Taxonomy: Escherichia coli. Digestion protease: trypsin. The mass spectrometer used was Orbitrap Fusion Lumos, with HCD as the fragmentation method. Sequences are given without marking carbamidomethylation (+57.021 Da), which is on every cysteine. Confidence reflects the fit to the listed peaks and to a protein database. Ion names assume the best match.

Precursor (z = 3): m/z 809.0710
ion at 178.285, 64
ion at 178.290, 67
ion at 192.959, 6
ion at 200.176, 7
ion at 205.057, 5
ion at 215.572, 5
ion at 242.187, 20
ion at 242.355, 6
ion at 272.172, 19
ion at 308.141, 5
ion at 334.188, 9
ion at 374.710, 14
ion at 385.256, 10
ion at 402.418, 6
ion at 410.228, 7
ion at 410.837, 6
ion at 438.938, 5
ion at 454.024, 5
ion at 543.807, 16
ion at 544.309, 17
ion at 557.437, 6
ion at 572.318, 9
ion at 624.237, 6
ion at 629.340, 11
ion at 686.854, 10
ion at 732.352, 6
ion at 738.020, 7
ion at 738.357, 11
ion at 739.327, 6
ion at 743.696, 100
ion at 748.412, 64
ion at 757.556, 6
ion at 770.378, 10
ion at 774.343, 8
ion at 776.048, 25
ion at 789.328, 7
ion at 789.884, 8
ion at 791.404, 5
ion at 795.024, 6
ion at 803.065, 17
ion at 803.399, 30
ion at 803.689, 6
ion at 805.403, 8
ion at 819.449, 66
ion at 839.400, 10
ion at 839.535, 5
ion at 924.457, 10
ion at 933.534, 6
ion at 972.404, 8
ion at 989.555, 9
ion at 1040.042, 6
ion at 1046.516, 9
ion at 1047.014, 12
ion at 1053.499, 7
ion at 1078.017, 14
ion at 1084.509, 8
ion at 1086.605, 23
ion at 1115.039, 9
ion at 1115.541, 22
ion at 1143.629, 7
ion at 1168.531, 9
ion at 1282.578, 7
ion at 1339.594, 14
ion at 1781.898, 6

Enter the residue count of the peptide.
23 residues in total.

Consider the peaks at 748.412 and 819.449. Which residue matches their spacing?
It works out to 71.037, which fits alanine (A) (residue mass 71.037).

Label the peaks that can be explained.
272.172 = y2; 334.188 = b3; 374.710 = y6^2+; 385.256 = y3; 410.228 = y7^2+; 543.807 = y10^2+; 544.309 = y10^2+ M+1; 572.318 = y11^2+; 629.340 = y12^2+; 686.854 = y13^2+; 738.357 = b7; 743.696 = y21^3+; 748.412 = y6; 776.048 = y22^3+; 803.065 = p-H2O^3+; 803.399 = p-NH3^3+; 819.449 = y7; 839.400 = b17^2+; 924.457 = b9; 989.555 = y9; 1046.516 = y20^2+; 1047.014 = y20^2+ M+1; 1053.499 = b10; 1086.605 = y10; 1115.039 = y21^2+; 1115.541 = y21^2+ M+1; 1143.629 = y11; 1168.531 = b11; 1282.578 = b12; 1339.594 = b13

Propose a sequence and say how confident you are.
VPHGAEFSVEDNGPGIAPEHIPR
Probability correct: 99%